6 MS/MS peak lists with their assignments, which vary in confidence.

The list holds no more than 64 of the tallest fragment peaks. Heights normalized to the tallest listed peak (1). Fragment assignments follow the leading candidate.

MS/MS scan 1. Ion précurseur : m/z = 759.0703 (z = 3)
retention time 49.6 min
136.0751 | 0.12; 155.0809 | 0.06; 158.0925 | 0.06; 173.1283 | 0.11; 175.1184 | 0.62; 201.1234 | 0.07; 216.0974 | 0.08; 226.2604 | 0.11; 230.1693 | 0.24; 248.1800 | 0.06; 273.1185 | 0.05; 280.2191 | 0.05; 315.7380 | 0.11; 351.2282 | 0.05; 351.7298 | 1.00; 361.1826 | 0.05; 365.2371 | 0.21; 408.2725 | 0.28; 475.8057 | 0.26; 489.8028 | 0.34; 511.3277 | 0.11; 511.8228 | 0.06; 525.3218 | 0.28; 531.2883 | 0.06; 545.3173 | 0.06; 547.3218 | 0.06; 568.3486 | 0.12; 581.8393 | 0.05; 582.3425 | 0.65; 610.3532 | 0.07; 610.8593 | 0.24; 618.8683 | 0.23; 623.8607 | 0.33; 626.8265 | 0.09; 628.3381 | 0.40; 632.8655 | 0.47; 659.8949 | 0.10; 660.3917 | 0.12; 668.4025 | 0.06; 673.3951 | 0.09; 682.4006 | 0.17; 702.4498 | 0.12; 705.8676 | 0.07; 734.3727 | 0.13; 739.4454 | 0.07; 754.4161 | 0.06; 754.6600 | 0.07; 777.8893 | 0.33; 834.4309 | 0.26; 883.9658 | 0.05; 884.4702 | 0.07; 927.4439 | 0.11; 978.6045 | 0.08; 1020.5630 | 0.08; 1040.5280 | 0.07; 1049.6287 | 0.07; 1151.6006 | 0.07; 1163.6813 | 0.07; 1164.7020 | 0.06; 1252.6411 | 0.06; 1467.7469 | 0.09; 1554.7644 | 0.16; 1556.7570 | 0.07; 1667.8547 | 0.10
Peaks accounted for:
b2 +[TMT6plex]-K[TMT6plex]D 702.4498
b2(2+) 351.7298
b3(2+) +L 408.2725
b4 +Y 978.6045
b4(2+) 489.8028
b5 +A 1049.6287
b5(2+) 525.3218
b6 +N 1163.6813
b6(2+) 582.3425
b7(2+) +T 632.8655
b8(2+) +V 682.4006
b7-H2O(2+) 623.8607
b8-H2O(2+) 673.3951
int TV-CO 173.1283
int TV 201.1234
int NT 216.0974
Y immonium 136.0751
whole tag 230.1693
Top candidate: [TMT6plex]-K[TMT6plex]DLYANTVLSGGSTMYP (leaning)

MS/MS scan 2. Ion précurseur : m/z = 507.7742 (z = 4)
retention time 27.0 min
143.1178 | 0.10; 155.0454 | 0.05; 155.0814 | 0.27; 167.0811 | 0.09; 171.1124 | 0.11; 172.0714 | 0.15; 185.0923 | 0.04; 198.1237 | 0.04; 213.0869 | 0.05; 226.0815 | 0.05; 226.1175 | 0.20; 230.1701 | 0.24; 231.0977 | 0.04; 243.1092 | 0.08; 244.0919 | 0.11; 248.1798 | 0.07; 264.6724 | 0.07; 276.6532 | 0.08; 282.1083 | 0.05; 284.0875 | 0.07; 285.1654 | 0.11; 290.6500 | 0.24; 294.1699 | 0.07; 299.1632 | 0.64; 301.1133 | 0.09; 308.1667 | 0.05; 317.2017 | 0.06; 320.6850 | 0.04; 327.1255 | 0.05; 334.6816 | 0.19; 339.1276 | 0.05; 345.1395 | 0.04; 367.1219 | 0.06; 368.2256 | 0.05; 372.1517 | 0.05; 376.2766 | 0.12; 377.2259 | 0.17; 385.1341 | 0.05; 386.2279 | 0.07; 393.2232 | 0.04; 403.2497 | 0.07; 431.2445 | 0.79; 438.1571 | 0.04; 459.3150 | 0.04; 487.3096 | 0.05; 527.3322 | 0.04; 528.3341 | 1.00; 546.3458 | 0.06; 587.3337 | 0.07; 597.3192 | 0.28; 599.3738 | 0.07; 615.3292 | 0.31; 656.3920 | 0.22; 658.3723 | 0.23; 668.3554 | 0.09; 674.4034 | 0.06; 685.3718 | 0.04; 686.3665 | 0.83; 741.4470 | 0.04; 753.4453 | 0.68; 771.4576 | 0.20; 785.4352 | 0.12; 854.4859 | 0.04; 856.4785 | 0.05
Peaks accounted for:
y1 +K[TMT6plex] 376.2766
y2 +T[Dehydrated] 459.3150
y3 +S 546.3458
y5 +GA 674.4034
y6 +P 771.4576
y6(2+) 386.2279
b1 +[TMT6plex]-S 317.2017
b2 +N 431.2445
b4 +PS 615.3292
b5 +A 686.3665
b6 +V 785.4352
b7 +A 856.4785
y3-H2O 528.3341
y3-H2O(2+) 264.6724
y4-H2O 599.3738
y5-H2O 656.3920
y6-H2O 753.4453
y6-H2O(2+) 377.2259
y7-H2O 854.4859
b4-H2O 597.3192
b5-H2O 668.3554
a2 403.2497
a4 587.3337
a5 658.3723
int AV-CO 143.1178
int PG 155.0814
int PS-H2O 167.0811
int AV 171.1124
int GN 172.0714
int PS 185.0923
int ET-H2O 213.0869
int NE-H2O 226.0815
int PGA 226.1175
int ET 231.0977
int AGN 243.1092
int NE 244.0919
int GNE 301.1133
int NET 345.1395
int AGNE 372.1517
whole tag 230.1701
Top candidate: [TMT6plex]-SNPSAVAGNETPGAST[Dehydrated]K[TMT6plex] (leaning) or [TMT6plex]-SNPSAVAGNETPGAS[Dehydrated]TK[TMT6plex] (doubtful)
Positional isomers that this scan does not fully resolve.

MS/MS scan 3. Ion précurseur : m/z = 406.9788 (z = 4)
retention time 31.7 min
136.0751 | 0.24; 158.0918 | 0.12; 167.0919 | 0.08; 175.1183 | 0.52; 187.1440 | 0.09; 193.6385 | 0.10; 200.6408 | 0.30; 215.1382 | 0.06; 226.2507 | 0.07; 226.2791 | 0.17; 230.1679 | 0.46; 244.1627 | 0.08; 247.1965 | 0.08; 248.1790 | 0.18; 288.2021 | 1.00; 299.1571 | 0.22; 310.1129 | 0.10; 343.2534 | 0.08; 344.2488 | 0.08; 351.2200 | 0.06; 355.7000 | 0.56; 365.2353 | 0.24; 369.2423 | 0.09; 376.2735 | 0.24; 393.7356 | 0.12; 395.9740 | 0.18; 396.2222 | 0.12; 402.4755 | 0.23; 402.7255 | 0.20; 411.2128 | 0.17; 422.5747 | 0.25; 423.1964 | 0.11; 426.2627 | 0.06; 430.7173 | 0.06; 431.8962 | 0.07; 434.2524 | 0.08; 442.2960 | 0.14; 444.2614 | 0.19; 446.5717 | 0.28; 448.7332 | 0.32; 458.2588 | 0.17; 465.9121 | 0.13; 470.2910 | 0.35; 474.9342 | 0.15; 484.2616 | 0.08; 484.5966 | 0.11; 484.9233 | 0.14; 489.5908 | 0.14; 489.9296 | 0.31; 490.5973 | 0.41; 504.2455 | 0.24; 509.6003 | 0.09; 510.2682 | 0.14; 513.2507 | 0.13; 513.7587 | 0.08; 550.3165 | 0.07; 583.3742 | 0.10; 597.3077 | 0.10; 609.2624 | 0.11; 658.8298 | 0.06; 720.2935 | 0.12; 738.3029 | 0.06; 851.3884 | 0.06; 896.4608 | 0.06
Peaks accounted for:
y1 +R 175.1183
y2 +L 288.2021
y4 +H[Carbamidomethyl]D 597.3077
y4(2+) 299.1571
y5(2+) +L 355.7000
y7 +GE 896.4608
y7(2+) 448.7332
y8(2+) +E 513.2507
b1(2+) +[TMT6plex]-R 193.6385
b2(2+) +T 244.1627
b5(2+) +LEG 393.7356
b6(2+) +E 458.2588
b9(3+) +LH[Carbamidomethyl]D 446.5717
b10(3+) +L 484.2616
y1-NH3 158.0918
y6-H2O(2+) 411.2128
y8-H2O(2+) 504.2455
b2-NH3 470.2910
b3-NH3 583.3742
precursor-H2O(4+) 402.4755
precursor-NH3(4+) 402.7255
int TL-CO 187.1440
int TL 215.1382
int H[Carbamidomethyl]D 310.1129
int LH[Carbamidomethyl]D 423.1964
whole tag 230.1679
b10(3+) isotope 484.5966
Top candidate: [TMT6plex]-RTLEGELH[Carbamidomethyl]DLR (leaning)

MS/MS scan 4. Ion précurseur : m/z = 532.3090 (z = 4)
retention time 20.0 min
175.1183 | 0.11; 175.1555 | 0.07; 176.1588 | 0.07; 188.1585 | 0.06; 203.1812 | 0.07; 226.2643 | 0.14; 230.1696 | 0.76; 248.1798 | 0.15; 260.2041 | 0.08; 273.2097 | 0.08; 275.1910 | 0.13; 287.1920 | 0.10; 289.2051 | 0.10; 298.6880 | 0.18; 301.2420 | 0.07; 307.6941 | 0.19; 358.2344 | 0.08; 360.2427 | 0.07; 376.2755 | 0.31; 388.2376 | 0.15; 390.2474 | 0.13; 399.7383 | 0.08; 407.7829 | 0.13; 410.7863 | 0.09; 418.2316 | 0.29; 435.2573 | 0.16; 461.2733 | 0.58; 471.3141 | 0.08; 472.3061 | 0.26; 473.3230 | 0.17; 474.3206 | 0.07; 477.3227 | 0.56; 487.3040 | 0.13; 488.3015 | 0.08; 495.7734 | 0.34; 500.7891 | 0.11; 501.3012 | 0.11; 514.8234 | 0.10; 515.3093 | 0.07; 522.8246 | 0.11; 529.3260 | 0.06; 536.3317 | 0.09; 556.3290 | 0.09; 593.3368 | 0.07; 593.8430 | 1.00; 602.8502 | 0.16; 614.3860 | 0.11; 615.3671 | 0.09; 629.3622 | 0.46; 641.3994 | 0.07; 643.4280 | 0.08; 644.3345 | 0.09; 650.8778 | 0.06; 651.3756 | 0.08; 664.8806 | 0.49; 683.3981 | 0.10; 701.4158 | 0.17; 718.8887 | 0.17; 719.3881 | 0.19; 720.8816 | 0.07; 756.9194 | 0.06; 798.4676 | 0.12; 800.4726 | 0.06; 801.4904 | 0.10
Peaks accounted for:
y1 +K[TMT6plex] 376.2755
y2 +T 477.3227
y3 +H 614.3860
y3(2+) 307.6941
y4 +S 701.4158
y5 +P 798.4676
y5(2+) 399.7383
y6(2+) +A 435.2573
b1 +[TMT6plex]-Q 358.2344
b3(2+) +K[TMT6plex]V 407.7829
b4(2+) +E 472.3061
b5(2+) +Q 536.3317
b6(2+) +N[Deamidated] 593.8430
b7(2+) +A 629.3622
b8(2+) +A 664.8806
b10(2+) +PS 756.9194
y3-H2O(2+) 298.6880
y4-H2O 683.3981
whole tag 230.1696
Top candidate: [TMT6plex]-QK[TMT6plex]VEQN[Deamidated]AAPSHTK[TMT6plex] (confident)
Monoisotopic mass: 2125.2100 Da

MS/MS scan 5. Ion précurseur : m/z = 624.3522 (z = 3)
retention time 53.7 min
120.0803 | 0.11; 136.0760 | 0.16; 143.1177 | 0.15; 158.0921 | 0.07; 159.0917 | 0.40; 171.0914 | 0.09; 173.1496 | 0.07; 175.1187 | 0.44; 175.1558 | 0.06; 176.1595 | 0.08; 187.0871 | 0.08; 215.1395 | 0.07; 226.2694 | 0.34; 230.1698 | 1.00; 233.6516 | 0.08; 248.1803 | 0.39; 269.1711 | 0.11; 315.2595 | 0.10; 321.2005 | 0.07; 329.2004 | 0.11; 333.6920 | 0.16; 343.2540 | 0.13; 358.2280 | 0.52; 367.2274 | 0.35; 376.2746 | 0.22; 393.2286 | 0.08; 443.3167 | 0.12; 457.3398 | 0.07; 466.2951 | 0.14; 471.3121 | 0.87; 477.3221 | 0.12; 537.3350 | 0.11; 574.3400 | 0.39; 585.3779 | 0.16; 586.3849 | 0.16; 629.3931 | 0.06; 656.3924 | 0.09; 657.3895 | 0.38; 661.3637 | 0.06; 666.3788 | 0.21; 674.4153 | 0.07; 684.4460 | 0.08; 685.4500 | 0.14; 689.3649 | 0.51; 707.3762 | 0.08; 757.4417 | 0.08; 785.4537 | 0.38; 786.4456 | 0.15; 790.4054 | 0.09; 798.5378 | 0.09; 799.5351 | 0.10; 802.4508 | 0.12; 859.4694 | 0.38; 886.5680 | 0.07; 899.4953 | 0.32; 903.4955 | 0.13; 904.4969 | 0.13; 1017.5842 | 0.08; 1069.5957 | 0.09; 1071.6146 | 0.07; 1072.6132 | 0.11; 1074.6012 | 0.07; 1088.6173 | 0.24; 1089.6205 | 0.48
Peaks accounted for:
y1 +K[TMT6plex] 376.2746
y2 +T 477.3221
y3 +D[Dehydrated] 574.3400
y4 +D 689.3649
y5 +L 802.4508
y6 +G 859.4694
b1 +[TMT6plex]-Q 358.2280
b2 +I 471.3121
b3 +W 657.3895
b4 +Q 785.4537
b5 +N 899.4953
b7 +LG 1069.5957
a2 443.3167
a3 629.3931
W immonium 159.0917
whole tag 230.1698
Top candidate: [TMT6plex]-QIWQNLGLDD[Dehydrated]TK[TMT6plex] (fairly confident)
Monoisotopic mass: 1870.0354 Da

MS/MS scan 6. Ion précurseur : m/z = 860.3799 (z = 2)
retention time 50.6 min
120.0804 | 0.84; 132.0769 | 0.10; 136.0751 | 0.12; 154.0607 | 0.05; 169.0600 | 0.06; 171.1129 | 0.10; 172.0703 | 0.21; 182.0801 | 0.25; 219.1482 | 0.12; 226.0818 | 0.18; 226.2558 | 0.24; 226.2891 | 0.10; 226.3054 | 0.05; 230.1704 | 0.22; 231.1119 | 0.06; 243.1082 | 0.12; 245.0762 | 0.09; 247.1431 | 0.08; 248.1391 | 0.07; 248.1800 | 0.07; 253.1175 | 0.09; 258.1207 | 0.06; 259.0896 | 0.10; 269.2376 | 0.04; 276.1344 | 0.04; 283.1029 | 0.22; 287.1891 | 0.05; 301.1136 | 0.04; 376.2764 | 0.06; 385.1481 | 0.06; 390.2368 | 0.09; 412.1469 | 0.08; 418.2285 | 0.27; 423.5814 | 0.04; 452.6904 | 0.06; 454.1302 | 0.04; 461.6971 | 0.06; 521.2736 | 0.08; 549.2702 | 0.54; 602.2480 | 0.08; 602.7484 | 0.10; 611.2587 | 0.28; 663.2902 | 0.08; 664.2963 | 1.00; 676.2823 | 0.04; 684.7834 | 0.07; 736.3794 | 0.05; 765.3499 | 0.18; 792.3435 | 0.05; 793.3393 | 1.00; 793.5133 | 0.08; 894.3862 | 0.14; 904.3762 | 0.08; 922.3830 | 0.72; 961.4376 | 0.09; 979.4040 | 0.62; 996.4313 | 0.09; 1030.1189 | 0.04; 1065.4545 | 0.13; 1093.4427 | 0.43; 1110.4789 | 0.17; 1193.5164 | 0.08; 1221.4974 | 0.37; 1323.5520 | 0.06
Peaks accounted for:
y1 +Y 182.0801
y2 +A 253.1175
b1 +[TMT6plex]-G 287.1891
b2 +M 418.2285
b3 +M 549.2702
b4 +D 664.2963
b5 +E 793.3393
b6 +E 922.3830
b7 +G 979.4040
b8 +N 1093.4427
b9 +Q 1221.4974
b6-H2O 904.3762
a2 390.2368
a3 521.2736
a6 894.3862
a8 1065.4545
int VA 171.1129
int GN 172.0703
int FV-CO 219.1482
int NQ 243.1082
int DE 245.0762
int FV 247.1431
int QF-CO 248.1391
int EE 259.0896
int QF 276.1344
int EGN-H2O 283.1029
int EGN 301.1136
F immonium 120.0804
Y immonium 136.0751
whole tag 230.1704
Top candidate: [TMT6plex]-GMMDEEGNQFVAY (confident)
Monoisotopic mass: 1718.7483 Da
Termini: one end was not made by the enzyme

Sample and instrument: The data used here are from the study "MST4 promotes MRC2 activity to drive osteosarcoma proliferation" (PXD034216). The sample under study is from Homo sapiens. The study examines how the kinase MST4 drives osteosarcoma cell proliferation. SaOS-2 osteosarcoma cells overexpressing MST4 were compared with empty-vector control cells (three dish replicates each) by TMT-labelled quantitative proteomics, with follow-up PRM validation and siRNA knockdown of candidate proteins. Recorded for this sample: strain: SaOS-2; material: osteosarcoma cells; tmt mix: MST4 overexpression and empty vector control, three replicates each. The peptides result from digestion with trypsin. MS/MS on Orbitrap Fusion, fragmentation by HCD.